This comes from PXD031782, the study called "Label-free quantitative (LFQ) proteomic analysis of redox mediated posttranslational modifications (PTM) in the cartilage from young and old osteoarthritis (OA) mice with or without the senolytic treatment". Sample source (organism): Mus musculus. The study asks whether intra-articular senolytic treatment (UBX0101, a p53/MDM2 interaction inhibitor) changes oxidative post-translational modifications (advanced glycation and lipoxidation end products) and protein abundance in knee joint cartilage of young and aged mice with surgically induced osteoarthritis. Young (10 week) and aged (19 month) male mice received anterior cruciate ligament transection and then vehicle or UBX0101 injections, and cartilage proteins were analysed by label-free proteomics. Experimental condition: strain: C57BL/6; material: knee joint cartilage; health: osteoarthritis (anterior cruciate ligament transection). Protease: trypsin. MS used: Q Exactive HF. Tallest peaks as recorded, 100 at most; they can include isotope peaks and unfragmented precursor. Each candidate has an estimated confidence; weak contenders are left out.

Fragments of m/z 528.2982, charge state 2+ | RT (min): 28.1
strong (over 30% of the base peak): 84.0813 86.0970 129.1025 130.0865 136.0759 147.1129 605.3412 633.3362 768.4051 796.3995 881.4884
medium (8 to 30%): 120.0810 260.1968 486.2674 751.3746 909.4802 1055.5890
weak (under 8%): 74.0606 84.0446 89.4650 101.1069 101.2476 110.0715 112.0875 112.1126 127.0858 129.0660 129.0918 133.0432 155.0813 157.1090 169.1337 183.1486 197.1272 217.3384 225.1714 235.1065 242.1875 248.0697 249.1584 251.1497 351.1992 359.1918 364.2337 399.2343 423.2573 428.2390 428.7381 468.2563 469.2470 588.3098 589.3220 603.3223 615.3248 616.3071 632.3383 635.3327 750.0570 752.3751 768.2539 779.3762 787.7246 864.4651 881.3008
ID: RLESFYIK (almost certain, 99%)
PTMs: none
Chemical formula: C50H78N12O13
Calculated monoisotopic mass: 1054.5811 Da
Precursor mass error: +0.7 ppm
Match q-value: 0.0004
Taxon: Mus musculus
Precursor neutral mass: 1054.582 Da
Order taken from the database: R1-E3
Identified fragments: imm(E-H2O) (84.0446); imm(K-NH3) (84.0813); imm(L/I) (86.0970); imm(K) (101.1069); imm(R-NH3) (112.0875); imm(F) (120.0810); y1-H2O (129.1025); y1-NH3 (130.0865); imm(Y) (136.0759); y1 (147.1129); int SF (235.1065); y2-H2O (242.1875); y2 (260.1968); b3 (399.2343); y3 (423.2573); b4-H2O (468.2563); b4 (486.2674); a5 (605.3412); b5-H2O (615.3248); b5-NH3 (616.3071); b5 (633.3362); a6 (768.4051); b6-NH3 (779.3762); b6 (796.3995); a7 (881.4884); b7 (909.4802); precursor (1055.5890)